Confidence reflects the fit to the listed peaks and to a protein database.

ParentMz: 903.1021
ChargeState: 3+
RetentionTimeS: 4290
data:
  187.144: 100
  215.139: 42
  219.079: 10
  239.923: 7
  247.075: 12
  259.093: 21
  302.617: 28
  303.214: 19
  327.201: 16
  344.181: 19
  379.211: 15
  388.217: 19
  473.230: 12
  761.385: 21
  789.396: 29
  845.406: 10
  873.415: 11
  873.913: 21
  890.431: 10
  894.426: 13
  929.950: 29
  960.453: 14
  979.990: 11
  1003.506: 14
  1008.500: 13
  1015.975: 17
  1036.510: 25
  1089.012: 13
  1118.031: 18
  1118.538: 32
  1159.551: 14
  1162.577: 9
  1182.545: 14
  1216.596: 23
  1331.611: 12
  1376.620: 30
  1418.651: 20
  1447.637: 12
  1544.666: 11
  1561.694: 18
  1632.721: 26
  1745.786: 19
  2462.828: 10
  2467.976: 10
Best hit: TLEEYGGVILANAC(+57.02)GPC(+57.02)IGQWDRK
P(correct): 99%
Modifications: carbamidomethylation on C14 and carbamidomethylation on C17
Precursor error: -1.8 ppm
Intensity explained: 64%
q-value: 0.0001
Precursor neutral mass: 2706.284 Da
Residues whose order the peaks leave open: T1-L2, G6-V8, P16-I18, G19-D22, R23-K24
Peak identities:
y2 303.214
y6 789.396
y9 1159.551
y10 1216.596
y11 1376.620
y12 1447.637
y13 1561.694
y14 1632.721
y15(2+) 873.415
y16(2+) 929.950
y19(2+) 1036.510
y20(2+) 1118.031
y21(2+) 1182.545
b2 215.139
b3 344.181
b4 473.230
y13-NH3 1544.666
a2 187.144
int(EE) 259.093
int(GGVI) 327.201
y15(2+) 13C 873.913
y20(2+) 13C 1118.538

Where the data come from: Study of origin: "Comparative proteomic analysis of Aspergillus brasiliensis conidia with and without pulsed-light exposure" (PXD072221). The origin of the sample is Aspergillus brasiliensis CBS 101740. Sample conditions: strain: CBS 101740; material: conidia; treatment: pulsed light; dose: 1.24 J/cm2. enzyme=trypsin. Spectra from Q Exactive HF.